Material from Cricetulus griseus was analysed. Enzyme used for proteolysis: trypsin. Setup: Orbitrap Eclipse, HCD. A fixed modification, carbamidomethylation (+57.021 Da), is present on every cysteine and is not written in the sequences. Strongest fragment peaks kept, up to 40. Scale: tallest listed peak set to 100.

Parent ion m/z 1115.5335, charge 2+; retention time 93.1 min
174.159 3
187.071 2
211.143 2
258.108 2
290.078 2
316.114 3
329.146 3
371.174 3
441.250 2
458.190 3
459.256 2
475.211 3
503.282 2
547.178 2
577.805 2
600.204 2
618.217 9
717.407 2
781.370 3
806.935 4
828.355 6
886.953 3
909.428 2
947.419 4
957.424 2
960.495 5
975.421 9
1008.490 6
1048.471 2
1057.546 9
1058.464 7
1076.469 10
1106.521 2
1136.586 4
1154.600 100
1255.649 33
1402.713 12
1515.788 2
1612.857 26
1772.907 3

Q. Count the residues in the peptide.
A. Peptide length = 21 residues.

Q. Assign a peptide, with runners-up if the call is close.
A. AAGEECPLFTPPGGETLEQVK
Est. probability: 99%
Not ruled out: n/a

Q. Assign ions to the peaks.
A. y4+ 503.28, y6+ 717.41, y9+ 960.50, y10+ 1057.55, y11+ 1154.60, y11++ 577.81, y12+ 1255.65, y13+ 1402.71, y14+ 1515.79, y15+ 1612.86, y15++ 806.94, y16+ 1772.91, y16++ 886.95, b4+ 329.15, b5+ 458.19, b6+ 618.22, b8+ 828.36, b9+ 975.42, b10+ 1076.47, y11-H2O+ 1136.59, b6-H2O+ 600.20, b9-H2O+ 957.42, b10-H2O+ 1058.46, a10+ 1048.47, p-H2O++ 1106.52, int. GE 187.07, int. PL 211.14, int. EQ 258.11, int. EC 290.08, int. GEE 316.11, int. CPL 371.17, int. PLFT 459.26

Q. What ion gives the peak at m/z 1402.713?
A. That's y13+ at m/z 1402.713, in other words the last 13 residues (FTPPGGETLEQVK), charge 1+.

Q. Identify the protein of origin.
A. Fructose-2,6-bisphosphatase TIGAR (Tigar, G3GUK0), residues 109 to 129.

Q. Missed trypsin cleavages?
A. No, none.

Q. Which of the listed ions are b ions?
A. b4, b5, b6, b8, b9 and b10.